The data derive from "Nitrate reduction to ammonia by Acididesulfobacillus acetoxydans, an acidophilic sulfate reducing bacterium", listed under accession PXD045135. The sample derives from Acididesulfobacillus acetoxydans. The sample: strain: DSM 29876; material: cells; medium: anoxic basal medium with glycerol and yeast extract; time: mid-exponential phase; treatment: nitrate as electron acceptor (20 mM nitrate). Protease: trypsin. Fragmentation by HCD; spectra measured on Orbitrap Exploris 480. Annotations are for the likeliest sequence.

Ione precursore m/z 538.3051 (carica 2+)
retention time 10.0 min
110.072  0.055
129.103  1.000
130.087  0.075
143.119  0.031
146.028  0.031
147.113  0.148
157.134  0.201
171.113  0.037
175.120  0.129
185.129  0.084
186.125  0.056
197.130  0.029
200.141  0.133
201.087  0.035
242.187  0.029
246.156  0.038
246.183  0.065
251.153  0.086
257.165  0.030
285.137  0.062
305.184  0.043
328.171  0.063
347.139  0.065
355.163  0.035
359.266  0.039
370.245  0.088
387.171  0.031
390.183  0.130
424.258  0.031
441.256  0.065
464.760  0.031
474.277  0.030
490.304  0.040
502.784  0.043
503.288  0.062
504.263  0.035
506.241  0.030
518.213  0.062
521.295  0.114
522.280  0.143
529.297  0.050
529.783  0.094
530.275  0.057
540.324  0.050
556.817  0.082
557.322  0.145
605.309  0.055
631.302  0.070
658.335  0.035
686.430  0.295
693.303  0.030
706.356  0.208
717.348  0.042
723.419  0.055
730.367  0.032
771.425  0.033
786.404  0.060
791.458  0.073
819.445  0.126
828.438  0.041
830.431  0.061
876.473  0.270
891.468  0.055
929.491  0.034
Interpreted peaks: 175.120 y1 +R; 246.156 y2 +A; 506.241 y4 +ME; 605.309 y5 +V; 706.356 y6 +T; 819.445 y7 +L; 474.277 y8²⁺ +K; 502.784 y9²⁺ +G; 257.165 b3 +AGK; 370.245 b4 +L; 830.431 b8; 529.297 precursor-H2O²⁺; 529.783 precursor-NH3²⁺
Match: AGKLTVMEAR, confident, 99%
PTMs: none; Mass error: +9.4 ppm; Explained intensity: 18%; Bond coverage: 8 of 9; Source protein: Aldehyde oxidase and xanthine dehydrogenase, a/b hammerhead domain protein (DEACI_0281, A0A8S0W9Y3); Residues: 296-305; Organism: Acididesulfobacillus acetoxydans
Probable second peptide in the scan: LREGMAIGTK/2 at m/z 538.30, with 147.113 y1; 305.184 y3; 658.335 b6; 771.425 b7; 828.438 b8; 929.491 b9